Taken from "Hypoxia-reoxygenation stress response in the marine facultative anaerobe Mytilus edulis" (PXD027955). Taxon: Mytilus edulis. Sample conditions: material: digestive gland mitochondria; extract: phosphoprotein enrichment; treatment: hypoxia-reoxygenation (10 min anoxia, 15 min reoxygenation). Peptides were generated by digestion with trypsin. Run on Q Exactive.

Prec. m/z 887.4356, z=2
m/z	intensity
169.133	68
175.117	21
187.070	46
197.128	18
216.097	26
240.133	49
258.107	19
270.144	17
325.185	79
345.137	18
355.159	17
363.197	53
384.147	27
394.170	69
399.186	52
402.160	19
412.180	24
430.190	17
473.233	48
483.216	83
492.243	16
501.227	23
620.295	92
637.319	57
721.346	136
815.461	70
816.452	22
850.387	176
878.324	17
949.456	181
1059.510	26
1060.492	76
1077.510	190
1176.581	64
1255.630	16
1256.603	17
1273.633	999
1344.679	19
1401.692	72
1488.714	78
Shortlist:
#1 EGVSGAPVQVETGAESTR - 99%
Error: +1.5 ppm | Intensity explained: 89% | Source protein: C2 domain-containing protein (MEDL_63189, A0A8S3V1I7)
Peak assignments: 1273.633 [y12], 1077.510 [y10], 949.456 [y9], 850.387 [y8], 721.346 [y7], 620.295 [y6], 483.216 [b6-H2O], 325.185 [PVQ internal], 1488.714 [y15], 1060.492 [y10-NH3], 1401.692 [y14], 169.133 [PV-CO internal], 1176.581 [y11], 637.319 [y12++], 363.197 [y3], 473.233 [a6], 187.070 [b2], 1059.510 [y10-H2O], 216.097 [SGA internal], 412.180 [b5-H2O], 501.227 [b6], 175.117 [y1], 1344.679 [y13], 258.107 [GAE internal], 197.128 [PV internal], 345.137 [GAES internal], 1256.603 [y12-NH3], 430.190 [b5], 355.159 [b4-H2O], 1255.630 [y12-H2O], 492.243 [y4]